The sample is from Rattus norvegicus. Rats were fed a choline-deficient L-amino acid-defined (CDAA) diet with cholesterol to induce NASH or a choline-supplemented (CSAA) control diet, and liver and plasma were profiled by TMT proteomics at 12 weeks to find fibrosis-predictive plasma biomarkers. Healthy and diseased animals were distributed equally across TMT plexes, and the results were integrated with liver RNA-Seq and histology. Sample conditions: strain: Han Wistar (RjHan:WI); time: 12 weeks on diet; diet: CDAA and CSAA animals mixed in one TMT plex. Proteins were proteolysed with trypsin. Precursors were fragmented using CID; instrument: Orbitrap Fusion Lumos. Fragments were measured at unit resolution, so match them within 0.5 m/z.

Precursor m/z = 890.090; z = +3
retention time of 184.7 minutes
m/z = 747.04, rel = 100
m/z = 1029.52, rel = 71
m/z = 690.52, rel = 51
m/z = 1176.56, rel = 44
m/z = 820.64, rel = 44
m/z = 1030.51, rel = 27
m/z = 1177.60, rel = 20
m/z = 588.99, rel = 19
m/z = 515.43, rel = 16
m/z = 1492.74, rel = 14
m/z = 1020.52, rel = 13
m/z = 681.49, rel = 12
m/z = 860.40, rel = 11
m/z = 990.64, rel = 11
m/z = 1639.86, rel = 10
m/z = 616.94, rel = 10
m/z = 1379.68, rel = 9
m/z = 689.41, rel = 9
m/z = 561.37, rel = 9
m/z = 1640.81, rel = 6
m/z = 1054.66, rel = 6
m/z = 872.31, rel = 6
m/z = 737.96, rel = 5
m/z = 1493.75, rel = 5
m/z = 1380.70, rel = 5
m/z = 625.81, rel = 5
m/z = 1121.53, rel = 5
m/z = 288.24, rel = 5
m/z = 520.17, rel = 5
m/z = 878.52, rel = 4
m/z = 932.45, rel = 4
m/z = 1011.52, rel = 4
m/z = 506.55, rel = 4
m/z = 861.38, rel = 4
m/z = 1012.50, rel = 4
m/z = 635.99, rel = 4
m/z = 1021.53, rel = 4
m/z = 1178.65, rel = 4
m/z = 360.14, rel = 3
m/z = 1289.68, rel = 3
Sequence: (tmt)-VDSDTLC(cam)TEEIFPNEGAGTDLR
Estimated confidence: confident
PTMs: a TMT 6/10/11-plex tag on the N-terminus and carbamidomethylation on C7
Share of listed intensity explained: 91%
Cleavages seen: 11 of 21
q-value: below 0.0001
Protein match: NADH-ubiquinone oxidoreductase 75 kDa subunit, mitochondrial (Ndufs1, Q66HF1)
Protein positions: 361-382
Observed mass: 2667.248 Da
Order not shown by the fragments: V1-L6, N14-E15, G16-A17, G18-D20, L21-R22
What each peak is:
- y2, 288.24
- y10 2+, 515.43
- y5, 561.37
- y11 2+, 588.99
- b9 2+, 625.81
- y7, 689.41
- b10 2+, 690.52
- b11-H2O 2+, 737.96
- b11 2+, 747.04
- b12 2+, 820.64
- b6, 860.40
- b6 M+1, 861.38
- y9, 932.45
- b15 2+, 990.64
- y10-H2O, 1011.52
- b7, 1020.52
- b7 M+1, 1021.53
- y10, 1029.52
- y10 M+1, 1030.51
- b17 2+, 1054.66
- b8, 1121.53
- y11, 1176.56
- y11 M+1, 1177.60
- y12, 1289.68
- b10, 1379.68
- b10 M+1, 1380.70
- b11, 1492.74
- b11 M+1, 1493.75
- b12, 1639.86
- b12 M+1, 1640.81